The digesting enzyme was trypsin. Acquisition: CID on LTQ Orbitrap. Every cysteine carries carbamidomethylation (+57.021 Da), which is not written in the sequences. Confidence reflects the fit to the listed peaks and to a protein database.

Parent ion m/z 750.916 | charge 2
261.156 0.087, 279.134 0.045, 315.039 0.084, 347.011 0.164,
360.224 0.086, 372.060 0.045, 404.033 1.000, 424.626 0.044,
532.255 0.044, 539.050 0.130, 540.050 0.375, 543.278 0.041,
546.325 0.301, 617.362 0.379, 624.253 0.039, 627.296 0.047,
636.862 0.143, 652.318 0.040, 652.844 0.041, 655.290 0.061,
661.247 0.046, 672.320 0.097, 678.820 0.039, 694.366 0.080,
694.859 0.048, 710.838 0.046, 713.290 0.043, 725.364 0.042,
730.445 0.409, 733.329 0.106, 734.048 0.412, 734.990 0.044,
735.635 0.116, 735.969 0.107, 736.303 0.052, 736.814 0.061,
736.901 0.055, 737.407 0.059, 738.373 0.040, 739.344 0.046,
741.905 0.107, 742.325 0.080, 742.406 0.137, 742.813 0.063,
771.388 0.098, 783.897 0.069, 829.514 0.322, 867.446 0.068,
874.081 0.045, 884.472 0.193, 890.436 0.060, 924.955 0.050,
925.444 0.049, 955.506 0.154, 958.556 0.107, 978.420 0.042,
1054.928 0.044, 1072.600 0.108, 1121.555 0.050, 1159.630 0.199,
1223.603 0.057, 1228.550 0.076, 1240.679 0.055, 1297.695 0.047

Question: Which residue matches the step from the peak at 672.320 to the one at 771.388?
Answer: Subtraction gives 99.068, which matches the residue mass of valine (V) (99.068).

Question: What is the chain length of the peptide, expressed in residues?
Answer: Its length is 15 residues.

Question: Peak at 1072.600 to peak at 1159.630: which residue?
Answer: The observed gap, 87.030, agrees with the residue mass of serine (S), 87.032.

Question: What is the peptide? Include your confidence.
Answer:
* IDISNEVIASVVGGK, near certain

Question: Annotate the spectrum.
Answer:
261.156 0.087 y3+, 279.134 0.045 ?, 315.039 0.084 ?, 347.011 0.164 ?,
360.224 0.086 y4+, 372.060 0.045 ?, 404.033 1.000 ?, 424.626 0.044 ?,
532.255 0.044 ?, 539.050 0.130 ?, 540.050 0.375 ?, 543.278 0.041 b5+,
546.325 0.301 y6+, 617.362 0.379 y7+, 624.253 0.039 ?, 627.296 0.047 ?,
636.862 0.143 y13++, 652.318 0.040 ?, 652.844 0.041 ?, 655.290 0.061 b6-NH3+,
661.247 0.046 ?, 672.320 0.097 b6+, 678.820 0.039 ?, 694.366 0.080 ?,
694.859 0.048 ?, 710.838 0.046 ?, 713.290 0.043 ?, 725.364 0.042 ?,
730.445 0.409 y8+, 733.329 0.106 ?, 734.048 0.412 ?, 734.990 0.044 ?,
735.635 0.116 ?, 735.969 0.107 ?, 736.303 0.052 ?, 736.814 0.061 ?,
736.901 0.055 ?, 737.407 0.059 ?, 738.373 0.040 ?, 739.344 0.046 ?,
741.905 0.107 parent-H2O++, 742.325 0.080 ?, 742.406 0.137 parent-NH3++, 742.813 0.063 ?,
771.388 0.098 b7+, 783.897 0.069 ?, 829.514 0.322 y9+, 867.446 0.068 b8-NH3+,
874.081 0.045 ?, 884.472 0.193 b8+, 890.436 0.060 ?, 924.955 0.050 ?,
925.444 0.049 ?, 955.506 0.154 b9+, 958.556 0.107 y10+, 978.420 0.042 ?,
1054.928 0.044 ?, 1072.600 0.108 y11+, 1121.555 0.050 ?, 1159.630 0.199 y12+,
1223.603 0.057 ?, 1228.550 0.076 ?, 1240.679 0.055 b12+, 1297.695 0.047 b13+

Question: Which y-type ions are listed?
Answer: y3, y4, y6, y7, y8, y9, y10, y11, y12 and y13.

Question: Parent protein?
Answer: Uncharacterized protein (TMSFP482_11110, A0A5S9C3Y4), residues 12 to 26 (other genes whose proteins hold it: 3).

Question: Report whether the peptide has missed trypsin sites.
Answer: Zero missed sites.

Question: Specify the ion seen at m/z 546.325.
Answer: The ion observed at m/z 546.325 is y6+. It represents the last 6 residues (SVVGGK), charge 1+.